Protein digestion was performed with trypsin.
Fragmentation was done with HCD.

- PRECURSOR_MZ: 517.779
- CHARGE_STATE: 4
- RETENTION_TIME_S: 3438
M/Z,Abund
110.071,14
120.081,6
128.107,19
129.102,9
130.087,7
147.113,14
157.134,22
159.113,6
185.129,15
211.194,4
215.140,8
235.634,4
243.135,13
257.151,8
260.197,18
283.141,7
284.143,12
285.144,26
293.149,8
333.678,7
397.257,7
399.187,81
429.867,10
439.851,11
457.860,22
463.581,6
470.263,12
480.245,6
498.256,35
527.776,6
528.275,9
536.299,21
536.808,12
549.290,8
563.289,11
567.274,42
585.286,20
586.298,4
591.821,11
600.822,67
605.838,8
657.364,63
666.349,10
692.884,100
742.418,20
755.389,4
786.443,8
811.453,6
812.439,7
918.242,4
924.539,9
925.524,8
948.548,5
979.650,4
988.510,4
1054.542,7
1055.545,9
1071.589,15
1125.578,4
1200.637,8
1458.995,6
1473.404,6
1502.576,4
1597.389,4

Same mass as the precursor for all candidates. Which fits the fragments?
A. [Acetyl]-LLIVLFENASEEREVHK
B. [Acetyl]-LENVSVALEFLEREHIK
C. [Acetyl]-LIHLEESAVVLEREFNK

B: [Acetyl]-LENVSVALEFLEREHIK.

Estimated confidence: 99%
Assigned peaks: 147.113 y1+ +K | 260.197 y2+ +I | 397.257 y3+ +H | 811.453 y6+ +ERE | 924.539 y7+ +L | 1071.589 y8+ +F | 536.299 y8++ | 1200.637 y9+ +E | 600.822 y9++ | 657.364 y10++ +L | 692.884 y11++ +A | 742.418 y12++ +V | 285.144 b2+ +[Acetyl]-LE | 399.187 b3+ +N | 498.256 b4+ +V | 585.286 b5+ +S | 755.389 b7+ +VA | 129.102 y1-H2O+ | 130.087 y1-NH3+ | 591.821 y9-H2O++ | 480.245 b4-H2O+ | 567.274 b5-H2O+ | 666.349 b6-H2O+ | 128.107 a1+ | 257.151 a2+ | 470.263 a4+ | 157.134 AL-CO internal | 185.129 AL internal | 215.140 LE-CO internal | 243.135 LE internal | 528.275 LERE internal | 110.071 immonium H | 120.081 immonium F